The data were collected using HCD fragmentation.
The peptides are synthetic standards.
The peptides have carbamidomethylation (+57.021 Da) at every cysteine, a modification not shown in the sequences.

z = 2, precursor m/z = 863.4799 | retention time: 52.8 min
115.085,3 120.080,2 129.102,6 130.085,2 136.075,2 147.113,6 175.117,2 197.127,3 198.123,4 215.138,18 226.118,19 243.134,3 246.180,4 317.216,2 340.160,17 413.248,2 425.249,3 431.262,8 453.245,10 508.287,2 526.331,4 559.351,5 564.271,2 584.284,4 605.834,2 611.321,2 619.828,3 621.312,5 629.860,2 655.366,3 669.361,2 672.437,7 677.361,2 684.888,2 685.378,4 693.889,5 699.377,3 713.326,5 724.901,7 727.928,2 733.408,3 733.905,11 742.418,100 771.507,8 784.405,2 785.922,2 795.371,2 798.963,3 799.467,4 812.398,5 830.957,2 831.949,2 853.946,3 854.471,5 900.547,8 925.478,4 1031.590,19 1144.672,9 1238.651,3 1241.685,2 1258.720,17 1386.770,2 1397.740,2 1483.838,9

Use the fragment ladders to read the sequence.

The precursor's neutral mass is 1724.945 Da, given m/z 863.4799 and charge 2+.

Take water plus a proton (19.018) as the start and read the y series from the C-terminus:
y1 147.113: +128.095 = K
y2 246.180: +99.067 = V
y3 317.216: +71.036 = A
y4 431.262: +114.046 = N
y5 559.351: +128.089 = K
y6 672.437: +113.086 = L/I
y7 771.507: +99.070 = V
y8 900.547: +129.040 = E
y9 1031.590: +131.043 = M
y10 1144.672: +113.082 = L/I
y11 1258.720: +114.048 = N
y12 1386.770: +128.050 = Q
y13 1483.838: +97.068 = P
Mass difference, last y ion to MH+: 242.11 = a gap consistent with E + L/I, or N + Q

So far the sequence reads [gap 242.11]PQNLMEVLKNAVK, with masses in place of the unread parts. Mass does not tell L from I, so L stands for either.

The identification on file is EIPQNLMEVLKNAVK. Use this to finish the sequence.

242.11: EI, 242.127 by calculation
Total: 1724.949 Da calculated, 1724.945 Da from the precursor.

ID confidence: 99%
Ion assignments:
  147.113 y1
  246.180 y2
  317.216 y3
  431.262 y4
  559.351 y5
  672.437 y6
  771.507 y7
  900.547 y8
  1031.590 y9
  1144.672 y10
  1258.720 y11
  629.860 y11 2+
  1386.770 y12
  693.889 y12 2+
  1483.838 y13
  742.418 y13 2+
  798.963 y14 2+
  243.134 b2
  129.102 y1-H2O
  130.085 y1-NH3
  413.248 y4-H2O
  1241.685 y11-NH3
  684.888 y12-H2O 2+
  685.378 y12-NH3 2+
  733.408 y13-H2O 2+
  733.905 y13-NH3 2+
  564.271 b5-H2O
  677.361 b6-H2O
  215.138 a2
  854.471 prec-H2O 2+
  198.123 int. PQ-CO
  226.118 int. PQ
  340.160 int. PQN
  453.245 int. IPQN
  584.284 int. PQNLM
  713.326 int. PQNLME
  799.467 y14 2+ 13C